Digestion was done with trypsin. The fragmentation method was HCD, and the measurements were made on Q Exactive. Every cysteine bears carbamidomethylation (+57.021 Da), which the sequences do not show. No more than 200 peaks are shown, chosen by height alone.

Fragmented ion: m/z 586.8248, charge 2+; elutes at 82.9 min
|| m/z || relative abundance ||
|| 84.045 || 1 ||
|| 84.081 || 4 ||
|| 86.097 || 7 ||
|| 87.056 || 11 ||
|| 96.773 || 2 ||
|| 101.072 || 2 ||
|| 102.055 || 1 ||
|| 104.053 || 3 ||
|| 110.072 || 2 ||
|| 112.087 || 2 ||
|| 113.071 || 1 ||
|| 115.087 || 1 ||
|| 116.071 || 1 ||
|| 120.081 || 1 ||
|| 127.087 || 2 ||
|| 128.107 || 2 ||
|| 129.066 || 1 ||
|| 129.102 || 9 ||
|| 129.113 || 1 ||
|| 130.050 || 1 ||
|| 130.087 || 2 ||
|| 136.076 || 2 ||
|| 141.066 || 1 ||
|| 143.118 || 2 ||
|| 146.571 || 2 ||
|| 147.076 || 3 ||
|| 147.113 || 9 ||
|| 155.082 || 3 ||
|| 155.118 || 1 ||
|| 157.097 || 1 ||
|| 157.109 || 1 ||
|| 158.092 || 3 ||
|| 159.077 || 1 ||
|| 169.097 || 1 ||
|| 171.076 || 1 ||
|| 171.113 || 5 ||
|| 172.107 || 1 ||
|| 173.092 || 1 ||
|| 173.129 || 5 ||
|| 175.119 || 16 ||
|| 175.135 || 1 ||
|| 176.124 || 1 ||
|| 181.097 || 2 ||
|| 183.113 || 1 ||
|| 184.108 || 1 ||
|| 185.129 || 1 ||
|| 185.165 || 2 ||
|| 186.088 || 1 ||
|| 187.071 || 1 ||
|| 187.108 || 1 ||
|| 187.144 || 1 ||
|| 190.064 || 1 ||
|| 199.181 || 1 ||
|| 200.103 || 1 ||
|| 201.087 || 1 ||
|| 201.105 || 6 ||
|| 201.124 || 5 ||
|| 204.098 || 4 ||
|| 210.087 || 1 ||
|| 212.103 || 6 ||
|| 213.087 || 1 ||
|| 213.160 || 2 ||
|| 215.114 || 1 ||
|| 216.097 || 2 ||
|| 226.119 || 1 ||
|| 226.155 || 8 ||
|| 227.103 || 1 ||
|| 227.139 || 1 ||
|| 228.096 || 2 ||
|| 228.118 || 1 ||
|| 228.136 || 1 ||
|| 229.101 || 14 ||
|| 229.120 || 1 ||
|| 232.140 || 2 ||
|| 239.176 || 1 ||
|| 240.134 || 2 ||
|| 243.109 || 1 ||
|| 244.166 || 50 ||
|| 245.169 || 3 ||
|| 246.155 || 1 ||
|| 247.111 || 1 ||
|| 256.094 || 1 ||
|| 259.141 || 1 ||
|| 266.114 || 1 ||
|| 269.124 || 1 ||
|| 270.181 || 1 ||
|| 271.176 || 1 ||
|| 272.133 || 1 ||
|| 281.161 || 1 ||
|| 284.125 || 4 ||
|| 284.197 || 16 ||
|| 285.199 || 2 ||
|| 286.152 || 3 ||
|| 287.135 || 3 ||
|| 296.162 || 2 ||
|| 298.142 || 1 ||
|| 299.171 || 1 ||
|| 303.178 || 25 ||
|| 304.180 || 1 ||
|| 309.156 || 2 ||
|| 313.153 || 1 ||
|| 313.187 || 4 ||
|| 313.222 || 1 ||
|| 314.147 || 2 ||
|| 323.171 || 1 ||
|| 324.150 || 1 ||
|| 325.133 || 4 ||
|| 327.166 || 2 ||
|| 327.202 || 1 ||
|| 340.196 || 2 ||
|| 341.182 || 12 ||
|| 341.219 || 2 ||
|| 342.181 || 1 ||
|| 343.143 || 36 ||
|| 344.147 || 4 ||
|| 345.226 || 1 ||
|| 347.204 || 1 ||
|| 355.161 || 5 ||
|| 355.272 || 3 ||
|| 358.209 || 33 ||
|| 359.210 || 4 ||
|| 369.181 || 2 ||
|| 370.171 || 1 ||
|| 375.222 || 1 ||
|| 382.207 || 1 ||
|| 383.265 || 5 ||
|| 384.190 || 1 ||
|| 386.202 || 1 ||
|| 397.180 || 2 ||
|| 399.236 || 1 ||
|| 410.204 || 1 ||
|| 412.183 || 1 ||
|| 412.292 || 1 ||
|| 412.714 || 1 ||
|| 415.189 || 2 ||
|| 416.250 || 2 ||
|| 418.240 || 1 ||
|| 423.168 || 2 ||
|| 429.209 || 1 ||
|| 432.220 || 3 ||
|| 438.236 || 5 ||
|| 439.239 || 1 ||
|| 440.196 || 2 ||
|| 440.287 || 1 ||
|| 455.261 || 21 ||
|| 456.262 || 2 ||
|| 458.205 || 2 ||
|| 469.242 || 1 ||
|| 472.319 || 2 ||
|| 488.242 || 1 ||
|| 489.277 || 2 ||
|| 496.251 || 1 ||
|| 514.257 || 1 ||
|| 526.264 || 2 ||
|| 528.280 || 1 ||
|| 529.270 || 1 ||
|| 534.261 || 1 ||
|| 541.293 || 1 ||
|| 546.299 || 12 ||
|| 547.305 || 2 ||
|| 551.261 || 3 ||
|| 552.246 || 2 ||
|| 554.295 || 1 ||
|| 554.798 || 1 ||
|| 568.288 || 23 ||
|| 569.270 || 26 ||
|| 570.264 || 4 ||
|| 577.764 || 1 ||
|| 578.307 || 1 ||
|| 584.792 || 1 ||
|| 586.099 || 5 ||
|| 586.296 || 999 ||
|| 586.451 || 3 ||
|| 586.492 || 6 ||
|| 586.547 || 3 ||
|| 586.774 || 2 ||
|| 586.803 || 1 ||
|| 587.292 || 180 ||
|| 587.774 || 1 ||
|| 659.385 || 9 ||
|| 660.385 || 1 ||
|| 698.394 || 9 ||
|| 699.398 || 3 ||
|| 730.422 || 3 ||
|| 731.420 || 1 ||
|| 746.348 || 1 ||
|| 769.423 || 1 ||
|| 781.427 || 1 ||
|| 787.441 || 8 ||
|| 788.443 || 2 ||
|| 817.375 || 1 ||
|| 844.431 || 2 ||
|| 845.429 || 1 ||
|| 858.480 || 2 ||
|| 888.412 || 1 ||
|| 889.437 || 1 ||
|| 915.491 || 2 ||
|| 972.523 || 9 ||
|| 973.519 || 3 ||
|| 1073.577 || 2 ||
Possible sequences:
  VTGGAGAIGAATAR - secure, 99%
Calculated monoisotopic mass: 1171.6309 Da
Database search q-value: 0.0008
Precursor neutral mass: 1171.635 Da
Termini: one end was not made by the enzyme
Residues whose order the peaks leave open: none
Peak identities:
- y1, 175.119
- y2, 246.155
- y3, 347.204
- y4, 418.240
- y5, 489.277
- y6, 546.299
- y7, 659.385
- y8, 730.422
- y9, 787.441
- y10, 858.480
- y12, 972.523
- y13, 1073.577
- b2, 201.124
- b5, 386.202
- b7, 514.257
- y1-H2O, 157.109
- y1-NH3, 158.092
- y6-NH3, 529.270
- b2-H2O, 183.113
- b3-H2O, 240.134
- b7-H2O, 496.251
- a2, 173.129
- a5, 358.209
- parent-NH3²⁺, 578.307
- L/I immonium, 86.097
- R-NH3 immonium, 112.087
- R immonium, 129.113
- y1+i, 176.124
- a5+i, 359.210
- y6+i, 547.305
- y7+i, 660.385
- y8+i, 731.420
- y9+i, 788.443
- y12+i, 973.519